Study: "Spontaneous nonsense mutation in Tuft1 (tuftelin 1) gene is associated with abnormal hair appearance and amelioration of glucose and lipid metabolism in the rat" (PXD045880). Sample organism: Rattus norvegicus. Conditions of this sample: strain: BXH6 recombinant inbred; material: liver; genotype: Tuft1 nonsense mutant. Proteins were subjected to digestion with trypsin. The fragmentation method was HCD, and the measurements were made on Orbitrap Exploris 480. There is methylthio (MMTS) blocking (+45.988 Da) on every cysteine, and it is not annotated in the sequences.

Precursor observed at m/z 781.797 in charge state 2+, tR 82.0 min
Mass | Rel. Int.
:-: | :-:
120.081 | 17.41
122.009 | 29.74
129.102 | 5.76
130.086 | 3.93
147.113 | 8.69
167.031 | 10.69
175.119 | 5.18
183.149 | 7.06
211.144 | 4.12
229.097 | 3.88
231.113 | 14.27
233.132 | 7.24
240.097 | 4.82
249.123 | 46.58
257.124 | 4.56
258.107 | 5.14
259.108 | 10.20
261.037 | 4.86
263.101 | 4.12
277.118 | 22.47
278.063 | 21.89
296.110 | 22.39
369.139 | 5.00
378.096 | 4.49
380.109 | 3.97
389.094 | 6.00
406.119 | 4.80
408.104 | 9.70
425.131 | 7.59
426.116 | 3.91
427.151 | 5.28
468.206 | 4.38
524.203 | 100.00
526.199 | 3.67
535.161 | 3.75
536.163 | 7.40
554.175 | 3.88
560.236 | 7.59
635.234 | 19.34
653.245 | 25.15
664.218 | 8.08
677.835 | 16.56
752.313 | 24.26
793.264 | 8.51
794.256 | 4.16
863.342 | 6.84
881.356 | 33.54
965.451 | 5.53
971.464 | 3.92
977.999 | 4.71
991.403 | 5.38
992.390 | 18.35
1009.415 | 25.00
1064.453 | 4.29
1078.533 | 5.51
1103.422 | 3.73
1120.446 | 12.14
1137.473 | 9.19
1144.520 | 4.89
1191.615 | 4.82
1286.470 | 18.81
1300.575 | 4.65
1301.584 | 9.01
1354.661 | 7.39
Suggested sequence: EFCQQEVEPMCK
ID confidence: firm, 99%
Chemical formula: C63H99N15O21S5; Theoretical neutral mass: 1561.5744 Da; Backbone bonds with an ion: 10 of 11; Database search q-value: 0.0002; Order not fixed by the main ion series: E1-F2
What each peak is: 524.203 -> y4 | 249.123 -> a2 | 881.356 -> y7 | 653.245 -> y5 | 1009.415 -> y8 | 752.313 -> y6 | 277.118 -> b2 | 296.110 -> y2 | 278.063 -> int CQ | 635.234 -> y5-H2O | 1286.470 -> y10 | 992.390 -> y8-NH3 | 120.081 -> immonium F | 1120.446 -> y9-NH3 | 259.108 -> b2-H2O | 408.104 -> b3-H2O | 1137.473 -> y9 | 147.113 -> y1 | 793.264 -> b6-H2O | 664.218 -> b5-H2O | 425.131 -> int FCQ | 560.236 -> y9-H2O^2 | 536.163 -> b4-H2O | 863.342 -> y7-H2O | 129.102 -> y1-H2O | 991.403 -> y8-H2O | 427.151 -> y3 | 258.107 -> int QE | 240.097 -> int QE-H2O | 406.119 -> int CQQ | 257.124 -> int QQ | 378.096 -> int PMC | 130.086 -> y1-NH3 | 426.116 -> b3 | 554.175 -> b4 | 535.161 -> int CQQE